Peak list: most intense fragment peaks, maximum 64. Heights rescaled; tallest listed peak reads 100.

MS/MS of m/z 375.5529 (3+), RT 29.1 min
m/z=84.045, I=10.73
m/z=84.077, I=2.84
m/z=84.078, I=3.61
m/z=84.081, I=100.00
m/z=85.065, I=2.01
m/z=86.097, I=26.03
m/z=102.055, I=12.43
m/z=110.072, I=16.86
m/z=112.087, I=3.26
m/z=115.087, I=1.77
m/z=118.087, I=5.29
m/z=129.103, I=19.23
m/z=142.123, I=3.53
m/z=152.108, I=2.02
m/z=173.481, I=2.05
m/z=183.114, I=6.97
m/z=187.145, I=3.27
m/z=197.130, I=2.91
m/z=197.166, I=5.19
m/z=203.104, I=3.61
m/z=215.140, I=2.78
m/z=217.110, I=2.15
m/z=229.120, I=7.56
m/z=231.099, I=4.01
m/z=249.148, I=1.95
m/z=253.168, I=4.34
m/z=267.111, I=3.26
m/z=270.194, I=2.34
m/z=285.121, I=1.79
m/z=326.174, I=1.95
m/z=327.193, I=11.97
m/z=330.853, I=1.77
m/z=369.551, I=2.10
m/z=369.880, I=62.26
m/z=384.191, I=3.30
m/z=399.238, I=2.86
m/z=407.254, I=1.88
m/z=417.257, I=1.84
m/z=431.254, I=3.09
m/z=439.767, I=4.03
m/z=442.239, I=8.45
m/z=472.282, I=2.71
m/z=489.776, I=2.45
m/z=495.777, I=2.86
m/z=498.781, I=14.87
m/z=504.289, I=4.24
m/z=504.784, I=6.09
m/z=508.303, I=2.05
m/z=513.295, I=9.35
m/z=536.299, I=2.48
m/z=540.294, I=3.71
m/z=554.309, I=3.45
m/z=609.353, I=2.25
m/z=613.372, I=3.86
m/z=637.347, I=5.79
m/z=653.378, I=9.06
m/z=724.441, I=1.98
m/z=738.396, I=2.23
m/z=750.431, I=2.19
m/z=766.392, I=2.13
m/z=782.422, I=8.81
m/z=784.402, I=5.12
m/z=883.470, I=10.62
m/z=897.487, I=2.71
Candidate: KLTEIRHEV, 99%
Elemental formula: C49H85N15O15 | Calculated monoisotopic mass: 1123.6350 Da | Error: +1.7 ppm | Share of listed intensity explained: 77% | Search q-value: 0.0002 | Protein match: Zinc finger MYM-type protein 2 (ZMYM2, Q9UBW7) | Location: 430-438 | Protein's organism: Homo sapiens | Order not shown by the fragments: none
Assigned peaks: 84.045 is immonium E-H2O | 84.081 is immonium K-NH3 | 86.097 is immonium L/I | 102.055 is immonium E | 110.072 is immonium H | 112.087 is immonium R-NH3 | 118.087 is y1 | 187.145 is int LT-CO | 197.130 is int LT-H2O | 203.104 is int TE-CO | 215.140 is int LT | 229.120 is y2-H2O | 231.099 is int TE | 267.111 is int HE | 270.194 is int IR | 327.193 is y5^2 | 369.551 is precursor-H2O^3 | 369.880 is precursor-NH3^3 | 384.191 is y3 | 399.238 is int EIR | 407.254 is int IRH | 431.254 is b7-NH3^2 | 439.767 is b7^2 | 442.239 is y7^2 | 472.282 is b4 | 489.776 is y8-H2O^2 | 495.777 is b8-NH3^2 | 498.781 is y8^2 | 504.289 is b8^2 | 536.299 is int EIRH | 540.294 is y4 | 653.378 is y5 | 724.441 is b6-NH3 | 782.422 is y6 | 883.470 is y7

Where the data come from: The sample under study is from Homo sapiens. No protease was added before measurement. Acquisition details: instrument Orbitrap Fusion, fragmentation HCD.